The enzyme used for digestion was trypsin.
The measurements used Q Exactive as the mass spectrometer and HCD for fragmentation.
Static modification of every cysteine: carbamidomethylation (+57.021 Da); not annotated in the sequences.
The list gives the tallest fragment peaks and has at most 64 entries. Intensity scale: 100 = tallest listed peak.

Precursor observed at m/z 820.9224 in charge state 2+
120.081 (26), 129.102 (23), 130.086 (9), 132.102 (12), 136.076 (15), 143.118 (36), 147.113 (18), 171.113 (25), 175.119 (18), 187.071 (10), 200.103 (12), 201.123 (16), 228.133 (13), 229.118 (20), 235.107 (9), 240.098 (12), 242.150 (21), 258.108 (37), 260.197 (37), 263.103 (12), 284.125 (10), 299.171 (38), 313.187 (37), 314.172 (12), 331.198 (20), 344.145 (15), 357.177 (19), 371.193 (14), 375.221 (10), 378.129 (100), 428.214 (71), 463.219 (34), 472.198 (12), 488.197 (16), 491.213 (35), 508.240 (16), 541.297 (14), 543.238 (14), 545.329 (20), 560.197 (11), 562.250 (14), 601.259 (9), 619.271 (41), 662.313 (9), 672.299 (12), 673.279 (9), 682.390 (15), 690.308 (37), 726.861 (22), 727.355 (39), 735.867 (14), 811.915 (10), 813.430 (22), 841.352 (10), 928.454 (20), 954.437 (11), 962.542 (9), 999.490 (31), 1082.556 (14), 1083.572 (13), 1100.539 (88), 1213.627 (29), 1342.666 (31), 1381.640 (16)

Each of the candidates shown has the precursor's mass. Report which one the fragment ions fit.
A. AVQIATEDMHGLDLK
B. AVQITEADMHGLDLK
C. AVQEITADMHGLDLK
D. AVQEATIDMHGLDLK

Option C. b and y ion matches: 12 for A, 13 for B, 17 for C and 14 for D.

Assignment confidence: 0.99
Fragment matches:
147.113 y1
260.197 y2
375.221 y3
545.329 y5
682.390 y6
813.430 y7
928.454 y8
999.490 y9
1100.539 y10
1213.627 y11
1342.666 y12
735.867 y13^2
171.113 b2
299.171 b3
428.214 b4
541.297 b5
1381.640 b13
129.102 y1-H2O
130.086 y1-NH3
726.861 y13-H2O^2
727.355 y13-NH3^2
143.118 a2
811.915 p-H2O^2
187.071 internal-AD
201.123 internal-LD-CO
228.133 internal-VQ
229.118 internal-LD
240.098 internal-QE-H2O
258.108 internal-QE
357.177 internal-VQE
371.193 internal-QEI